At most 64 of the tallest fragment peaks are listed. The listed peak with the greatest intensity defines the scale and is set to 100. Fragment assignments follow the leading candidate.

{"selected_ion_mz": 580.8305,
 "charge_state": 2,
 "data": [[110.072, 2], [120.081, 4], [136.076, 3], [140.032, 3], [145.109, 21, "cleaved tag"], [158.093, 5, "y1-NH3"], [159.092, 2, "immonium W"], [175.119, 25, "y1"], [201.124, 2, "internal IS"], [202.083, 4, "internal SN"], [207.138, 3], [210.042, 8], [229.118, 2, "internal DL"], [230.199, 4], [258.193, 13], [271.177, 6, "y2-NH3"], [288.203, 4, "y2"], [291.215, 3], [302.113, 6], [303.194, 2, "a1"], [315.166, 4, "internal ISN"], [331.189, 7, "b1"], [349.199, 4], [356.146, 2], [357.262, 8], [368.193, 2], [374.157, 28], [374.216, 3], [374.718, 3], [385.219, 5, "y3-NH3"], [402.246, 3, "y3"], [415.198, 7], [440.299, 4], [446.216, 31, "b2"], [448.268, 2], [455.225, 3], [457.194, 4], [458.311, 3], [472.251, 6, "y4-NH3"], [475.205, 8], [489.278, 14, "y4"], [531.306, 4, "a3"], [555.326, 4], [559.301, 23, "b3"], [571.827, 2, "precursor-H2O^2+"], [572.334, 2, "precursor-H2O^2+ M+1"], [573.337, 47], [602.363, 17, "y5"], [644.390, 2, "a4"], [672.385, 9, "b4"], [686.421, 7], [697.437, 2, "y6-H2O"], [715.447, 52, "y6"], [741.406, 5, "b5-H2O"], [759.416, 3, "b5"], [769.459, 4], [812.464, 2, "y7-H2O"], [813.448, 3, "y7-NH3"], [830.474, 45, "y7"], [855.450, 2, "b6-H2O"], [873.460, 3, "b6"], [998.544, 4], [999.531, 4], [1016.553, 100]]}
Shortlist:
1) (itraq4)-WDLISNLR (high, 99%)
PTMs: an iTRAQ 4-plex tag on the N-terminus
Error: -0.6 ppm
Intensity explained: 52%
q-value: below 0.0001
Protein: Membrane-bound glycerophospholipid O-acyltransferase 2 (Mboat2, Q8R3I2)
Location: 316-323
Protein's organism: Mus musculus

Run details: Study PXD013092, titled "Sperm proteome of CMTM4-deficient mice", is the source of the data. The analysed material came from Mus musculus. Experimental condition: material: sperm; itraq mix: Cmtm4 knockout and wild type. The peptides come from proteins digested with trypsin. Recorded on Q Exactive.